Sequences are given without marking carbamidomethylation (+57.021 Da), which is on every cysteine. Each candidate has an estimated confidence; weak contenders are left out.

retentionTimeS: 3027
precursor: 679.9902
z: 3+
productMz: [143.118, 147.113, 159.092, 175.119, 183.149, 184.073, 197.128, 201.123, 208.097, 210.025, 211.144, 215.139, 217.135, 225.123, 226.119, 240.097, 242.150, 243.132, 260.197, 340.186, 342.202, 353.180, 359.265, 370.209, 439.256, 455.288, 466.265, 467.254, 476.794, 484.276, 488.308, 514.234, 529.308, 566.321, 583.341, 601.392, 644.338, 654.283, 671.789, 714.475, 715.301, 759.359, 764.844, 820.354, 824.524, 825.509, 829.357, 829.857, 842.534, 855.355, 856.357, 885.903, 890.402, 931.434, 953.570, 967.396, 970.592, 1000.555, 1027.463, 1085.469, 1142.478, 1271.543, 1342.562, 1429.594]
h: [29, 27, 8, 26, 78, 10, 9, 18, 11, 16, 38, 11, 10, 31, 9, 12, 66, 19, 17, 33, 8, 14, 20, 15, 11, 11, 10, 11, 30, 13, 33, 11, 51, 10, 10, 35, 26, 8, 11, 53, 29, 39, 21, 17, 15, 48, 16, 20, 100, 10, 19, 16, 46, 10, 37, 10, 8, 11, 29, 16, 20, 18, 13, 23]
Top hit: GLPLEVSAEDHMDDGSPIR, almost certain, 99%
Mods: none
Molecular formula: C85H136N24O32S
Bond coverage: 13 of 18
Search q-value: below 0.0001
Precursor neutral mass: 2036.949 Da
Stretches of unproven order: G1-P3, G15-I18
Fragment annotation: y5 at 529.308, y8 at 890.402, y7 at 759.359, int(PLE) at 340.186, a2 at 143.118, y9 at 1027.463, y13++ at 715.301, y1 at 175.119, y6 at 644.338, y13 at 1429.594, y14++ at 764.844, y10 at 1142.478, y15++ isotope at 829.857, y11 at 1271.543, y15-H2O++ at 820.354, y16++ at 885.903, y15++ at 829.357, y12 at 1342.562, y12++ at 671.789, int(PLEV) at 439.256, y9++ at 514.234, int(LEV) at 342.202

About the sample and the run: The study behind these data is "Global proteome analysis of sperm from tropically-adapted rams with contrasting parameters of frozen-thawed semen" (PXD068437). In terms of species, the sample is from Ovis aries. Conditions of this sample: strain: hair sheep. Protein digestion was performed with trypsin. MS/MS acquired on Q Exactive Plus.